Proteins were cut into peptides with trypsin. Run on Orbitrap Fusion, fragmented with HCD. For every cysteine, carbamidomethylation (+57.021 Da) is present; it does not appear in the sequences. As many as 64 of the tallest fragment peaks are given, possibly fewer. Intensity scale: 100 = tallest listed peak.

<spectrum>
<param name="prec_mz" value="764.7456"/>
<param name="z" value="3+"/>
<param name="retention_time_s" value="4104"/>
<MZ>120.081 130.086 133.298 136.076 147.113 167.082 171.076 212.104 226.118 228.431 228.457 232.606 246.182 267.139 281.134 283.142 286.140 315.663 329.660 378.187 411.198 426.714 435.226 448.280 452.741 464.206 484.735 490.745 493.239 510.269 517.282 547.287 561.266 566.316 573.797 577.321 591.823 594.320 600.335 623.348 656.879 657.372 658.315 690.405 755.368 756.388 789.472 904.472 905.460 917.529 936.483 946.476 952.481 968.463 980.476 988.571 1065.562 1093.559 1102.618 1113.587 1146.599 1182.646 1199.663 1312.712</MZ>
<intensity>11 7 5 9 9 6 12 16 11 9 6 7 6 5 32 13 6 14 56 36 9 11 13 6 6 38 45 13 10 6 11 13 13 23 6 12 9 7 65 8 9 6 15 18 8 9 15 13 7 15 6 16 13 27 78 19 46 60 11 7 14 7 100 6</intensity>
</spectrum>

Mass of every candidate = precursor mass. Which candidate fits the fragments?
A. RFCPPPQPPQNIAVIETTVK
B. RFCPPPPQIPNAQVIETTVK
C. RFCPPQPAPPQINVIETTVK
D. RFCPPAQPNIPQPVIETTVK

Which one? B, RFCPPPPQIPNAQVIETTVK.

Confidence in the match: 0.99
Peak identities: 120.081 = Imm-F | 130.086 = y1-NH3 | 147.113 = y1 | 212.104 = PN internal | 226.118 = PQ internal | 232.606 = b3(2+) | 246.182 = y2 | 281.134 = b4(2+) | 283.142 = PNA internal | 329.660 = b5(2+) | 378.187 = b6(2+) | 411.198 = PNAQ internal | 426.714 = b7(2+) | 448.280 = y4 | 464.206 = b3 | 490.745 = b8(2+) | 510.269 = PNAQV internal | 517.282 = PPPPQ internal | 547.287 = b9(2+) | 561.266 = b4 | 577.321 = y5 | 591.823 = y11-NH3(2+) | 600.335 = y11(2+) | 656.879 = y12(2+) | 658.315 = b5 | 690.405 = y6 | 755.368 = b6 | 789.472 = y7 | 917.529 = y8 | 952.481 = a8 | 980.476 = b8 | 988.571 = y9 | 1065.562 = a9 | 1093.559 = b9 | 1102.618 = y10 | 1182.646 = y11-NH3 | 1199.663 = y11